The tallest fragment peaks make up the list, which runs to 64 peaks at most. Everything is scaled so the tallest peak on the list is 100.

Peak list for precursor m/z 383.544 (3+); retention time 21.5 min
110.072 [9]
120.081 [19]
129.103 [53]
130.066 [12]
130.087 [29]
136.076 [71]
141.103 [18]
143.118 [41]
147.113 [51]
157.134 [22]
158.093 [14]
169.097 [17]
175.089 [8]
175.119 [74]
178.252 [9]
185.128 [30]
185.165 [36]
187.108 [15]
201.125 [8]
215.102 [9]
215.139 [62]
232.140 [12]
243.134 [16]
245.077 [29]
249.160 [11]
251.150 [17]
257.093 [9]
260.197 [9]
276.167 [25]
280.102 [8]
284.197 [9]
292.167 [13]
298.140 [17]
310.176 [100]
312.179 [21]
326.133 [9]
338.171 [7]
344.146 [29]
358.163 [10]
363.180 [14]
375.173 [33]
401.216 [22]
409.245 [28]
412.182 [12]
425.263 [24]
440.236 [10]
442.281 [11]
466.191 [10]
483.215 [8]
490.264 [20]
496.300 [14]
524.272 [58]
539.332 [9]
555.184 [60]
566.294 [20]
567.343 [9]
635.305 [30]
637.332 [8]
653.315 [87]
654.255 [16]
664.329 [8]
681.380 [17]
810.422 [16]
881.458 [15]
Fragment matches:
- y1, 175.12
- y2, 312.18
- y3, 425.26
- y4, 496.30
- y5, 567.34
- y6, 681.38
- y7, 810.42
- y8, 881.46
- y1-NH3, 158.09
- a2, 143.12
- internal-PAE, 298.14
- internal-PAEN, 412.18
- H immonium, 110.07
Candidate: GLPAENAAIHR (99%)
PTMs: none | Molecular formula: C49H81N17O15 | Calculated monoisotopic mass: 1147.6098 Da | Explained intensity: 19% | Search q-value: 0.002 | Neutral mass: 1147.610 Da | Order not shown by the fragments: G1-P3

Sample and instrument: This sample is of Moorella thermoacetica ATCC 39073 origin. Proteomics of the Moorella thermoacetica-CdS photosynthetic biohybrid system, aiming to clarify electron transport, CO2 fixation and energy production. Experimental condition: strain: ATCC 39073. Digested with trypsin. MS/MS on Orbitrap Fusion Lumos, fragmentation by HCD.